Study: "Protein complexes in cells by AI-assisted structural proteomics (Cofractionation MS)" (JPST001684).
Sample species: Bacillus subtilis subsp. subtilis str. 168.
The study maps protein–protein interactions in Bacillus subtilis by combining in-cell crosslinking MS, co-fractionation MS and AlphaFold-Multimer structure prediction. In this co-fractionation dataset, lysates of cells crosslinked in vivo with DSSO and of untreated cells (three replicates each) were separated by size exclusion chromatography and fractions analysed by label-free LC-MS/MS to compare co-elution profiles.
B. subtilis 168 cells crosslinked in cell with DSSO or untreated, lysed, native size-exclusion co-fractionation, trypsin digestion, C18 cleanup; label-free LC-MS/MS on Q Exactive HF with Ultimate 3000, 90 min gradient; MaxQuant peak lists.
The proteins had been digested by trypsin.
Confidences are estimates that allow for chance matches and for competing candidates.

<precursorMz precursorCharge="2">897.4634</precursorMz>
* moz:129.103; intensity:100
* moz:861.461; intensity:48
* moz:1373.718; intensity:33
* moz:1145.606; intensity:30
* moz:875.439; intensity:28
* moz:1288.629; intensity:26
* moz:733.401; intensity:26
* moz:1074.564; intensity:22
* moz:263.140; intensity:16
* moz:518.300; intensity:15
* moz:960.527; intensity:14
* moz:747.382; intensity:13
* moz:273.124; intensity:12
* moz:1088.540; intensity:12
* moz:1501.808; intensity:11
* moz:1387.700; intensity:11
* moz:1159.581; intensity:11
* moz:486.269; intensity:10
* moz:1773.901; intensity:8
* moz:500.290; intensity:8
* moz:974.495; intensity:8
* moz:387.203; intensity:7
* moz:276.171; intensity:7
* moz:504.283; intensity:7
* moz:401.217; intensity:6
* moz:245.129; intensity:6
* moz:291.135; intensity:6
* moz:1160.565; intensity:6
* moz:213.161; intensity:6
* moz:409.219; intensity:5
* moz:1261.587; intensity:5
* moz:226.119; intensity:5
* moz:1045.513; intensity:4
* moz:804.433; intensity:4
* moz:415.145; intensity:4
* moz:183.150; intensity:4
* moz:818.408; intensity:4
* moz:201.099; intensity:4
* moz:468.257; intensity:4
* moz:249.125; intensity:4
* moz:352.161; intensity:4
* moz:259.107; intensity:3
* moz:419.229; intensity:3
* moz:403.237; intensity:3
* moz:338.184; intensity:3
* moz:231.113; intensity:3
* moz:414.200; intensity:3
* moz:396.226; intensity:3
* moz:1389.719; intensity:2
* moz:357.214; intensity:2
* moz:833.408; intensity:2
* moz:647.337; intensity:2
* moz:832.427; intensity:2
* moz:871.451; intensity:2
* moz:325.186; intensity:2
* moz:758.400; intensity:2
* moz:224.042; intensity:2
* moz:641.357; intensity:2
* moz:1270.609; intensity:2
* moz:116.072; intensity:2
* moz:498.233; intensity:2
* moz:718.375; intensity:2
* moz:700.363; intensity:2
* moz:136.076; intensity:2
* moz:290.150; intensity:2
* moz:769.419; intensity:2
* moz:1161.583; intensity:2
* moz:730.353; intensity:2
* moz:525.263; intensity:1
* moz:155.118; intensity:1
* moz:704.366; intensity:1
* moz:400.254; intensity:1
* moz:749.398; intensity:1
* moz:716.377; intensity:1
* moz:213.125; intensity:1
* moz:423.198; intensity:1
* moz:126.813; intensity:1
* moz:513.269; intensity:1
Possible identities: not identified
Precursor neutral mass: 1792.912 Da